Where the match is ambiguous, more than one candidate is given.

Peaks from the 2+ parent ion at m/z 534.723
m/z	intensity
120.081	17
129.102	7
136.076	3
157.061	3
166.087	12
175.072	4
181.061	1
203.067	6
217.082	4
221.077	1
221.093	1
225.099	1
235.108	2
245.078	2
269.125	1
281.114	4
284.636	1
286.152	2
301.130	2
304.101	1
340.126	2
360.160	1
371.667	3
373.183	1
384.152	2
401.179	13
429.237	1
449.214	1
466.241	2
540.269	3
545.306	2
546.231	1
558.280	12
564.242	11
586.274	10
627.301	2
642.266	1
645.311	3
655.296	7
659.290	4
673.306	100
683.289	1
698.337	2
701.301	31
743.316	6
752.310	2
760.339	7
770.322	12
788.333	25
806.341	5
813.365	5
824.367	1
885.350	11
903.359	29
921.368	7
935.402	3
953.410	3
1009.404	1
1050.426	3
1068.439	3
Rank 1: DERYHSDF, confident, 99%
Molecular formula: C46H61N13O17 | Matched intensity: 78% | Bonds covered: 7 of 7 | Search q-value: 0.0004 | Protein: Scaffold attachment factor B1 (SAFB, Q15424) | Residues: 733-740 | Neutral mass: 1067.431 Da
Assigned peaks: 673.306 [a5]; 701.301 [b5]; 903.359 [b7]; 788.333 [b6]; 120.081 [immonium F]; 401.179 [b3]; 770.322 [b6-18]; 166.087 [y1]; 564.242 [b4]; 885.350 [b7-18]; 586.274 [internal-ERYH]; 760.339 [a6]; 203.067 [internal-SD]; 281.114 [y2]; 217.082 [a2]; 175.072 [internal-SD-28]; 953.410 [y7]; 136.076 [immonium Y]; 1068.439 [p]; 935.402 [y7-18]; 301.130 [internal-YH]; 245.078 [b2]; 340.126 [internal-HSD]; 286.152 [internal-ER]; 384.152 [b3-17]; 225.099 [internal-HS]; 449.214 [internal-ERY]; 683.289 [b5-18]; 373.183 [a3]; 824.367 [y6]; 546.231 [b4-18]

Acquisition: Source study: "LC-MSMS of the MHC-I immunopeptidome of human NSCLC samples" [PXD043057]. The sample under study is from Homo sapiens. Sample details: material: lung tumor tissue; clinical group: non-small cell lung carcinoma; extract: MHC class I immunoprecipitation (W6/32), eluted peptides. Protease treatment was omitted before the peptides were measured. Analysis was carried out on orbitrap.